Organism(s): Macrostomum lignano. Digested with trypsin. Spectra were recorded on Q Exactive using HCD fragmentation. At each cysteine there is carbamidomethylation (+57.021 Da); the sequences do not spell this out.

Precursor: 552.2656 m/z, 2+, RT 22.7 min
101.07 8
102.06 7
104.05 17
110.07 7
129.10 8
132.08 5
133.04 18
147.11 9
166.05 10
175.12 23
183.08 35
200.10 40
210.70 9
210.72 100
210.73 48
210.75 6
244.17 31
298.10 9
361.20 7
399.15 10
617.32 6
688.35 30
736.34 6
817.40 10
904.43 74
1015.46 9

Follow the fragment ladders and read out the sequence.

A precursor at m/z 552.2656 with charge 2+ means a neutral mass of 1102.517 Da.

The y series is read from the C-terminus and starts from water plus a proton (19.018):
y1 175.12: +156.10 = R
y2 361.20: +186.08 = W
y4 617.32: +256.12 = perhaps Q + Q
y5 688.35: +71.03 = A
y6 817.40: +129.05 = E
y7 904.43: +87.03 = S
Subtracting the last y ion from MH+: 199.09 = tentatively A + Q, order unknown

Sequence with mass gaps: [199.09]SEA[256.12]WR.

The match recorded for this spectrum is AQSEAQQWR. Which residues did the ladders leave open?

AQ weighs 199.096, for the gap of 199.09.
QQ weighs 256.117, for the gap of 256.12.
Whole peptide: calculated 1102.516 Da, measured 1102.517.

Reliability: very high
Annotated peaks: y7 at 904.43; b2 at 200.10; b2-NH3 at 183.08; y5 at 688.35; y1 at 175.12; y6 at 817.40; y8-NH3 at 1015.46; Q immonium at 101.07; E immonium at 102.06; y2 at 361.20; y4 at 617.32